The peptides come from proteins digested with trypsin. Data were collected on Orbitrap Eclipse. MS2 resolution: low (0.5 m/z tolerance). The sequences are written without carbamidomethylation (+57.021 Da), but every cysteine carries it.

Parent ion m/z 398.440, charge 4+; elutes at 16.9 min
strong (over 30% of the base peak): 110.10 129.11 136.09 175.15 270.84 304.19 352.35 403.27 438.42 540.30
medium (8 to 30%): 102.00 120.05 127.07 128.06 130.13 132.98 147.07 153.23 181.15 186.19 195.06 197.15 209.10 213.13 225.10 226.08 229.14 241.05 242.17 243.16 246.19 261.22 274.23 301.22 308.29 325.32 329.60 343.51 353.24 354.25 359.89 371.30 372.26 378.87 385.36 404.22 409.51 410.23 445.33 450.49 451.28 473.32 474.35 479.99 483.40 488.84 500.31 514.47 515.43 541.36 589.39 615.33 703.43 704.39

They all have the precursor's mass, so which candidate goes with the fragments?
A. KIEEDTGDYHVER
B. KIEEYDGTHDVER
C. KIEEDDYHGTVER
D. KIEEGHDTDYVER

A (KIEEDTGDYHVER).

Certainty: 0.99
Fragment assignments: y1+ = 175.15 | y2+ = 304.19 | y3+ = 403.27 | y4+ = 540.30 | y4++ = 270.84 | y5+ = 703.43 | y5++ = 352.35 | y7++ = 438.42 | y8++ = 488.84 | b2+ = 242.17 | b3+ = 371.30 | b3++ = 186.19 | b4+ = 500.31 | b5+ = 615.33 | b5++ = 308.29 | imm H = 110.10 | imm Y = 136.09 | b3+ isotope = 372.26 | y3+ isotope = 404.22 | y4+ isotope = 541.36 | y5+ isotope = 704.39